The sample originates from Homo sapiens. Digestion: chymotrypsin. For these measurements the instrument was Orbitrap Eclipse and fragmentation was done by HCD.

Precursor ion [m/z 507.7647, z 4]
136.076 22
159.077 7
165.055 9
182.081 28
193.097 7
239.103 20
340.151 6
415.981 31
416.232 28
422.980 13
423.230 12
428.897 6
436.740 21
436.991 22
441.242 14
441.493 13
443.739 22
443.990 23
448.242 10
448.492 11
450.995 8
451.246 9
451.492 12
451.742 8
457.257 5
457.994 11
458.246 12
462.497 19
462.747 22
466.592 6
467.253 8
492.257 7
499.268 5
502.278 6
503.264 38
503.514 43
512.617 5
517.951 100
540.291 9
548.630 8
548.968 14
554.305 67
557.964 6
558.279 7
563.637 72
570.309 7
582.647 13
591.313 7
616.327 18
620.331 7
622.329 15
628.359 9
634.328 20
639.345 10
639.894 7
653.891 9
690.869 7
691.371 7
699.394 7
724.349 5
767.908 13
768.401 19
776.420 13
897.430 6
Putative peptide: TREGNVRVSRELPGHTGY, probability 0.90
Mods: none
Chemical formula: C85H138N30O28
Cleavages seen: 6 of 17
Measured neutral mass: 2027.030 Da
Residues whose order the peaks leave open: T1-E11, P13-G14
Fragment assignments:
517.951	b14+++
563.637	b15+++
503.514	precursor-NH3++++
503.264	precursor-H2O++++
182.081	y1
136.076	imm(Y)
634.328	b11-NH3++
239.103	y2
616.327	b17+++
776.420	b14++
767.908	b14-NH3++
448.242	b8-NH3++
691.371	b12-NH3++ iso1
690.869	b12-NH3++
159.077	TG internal
340.151	y3
466.592	b12+++
428.897	b11+++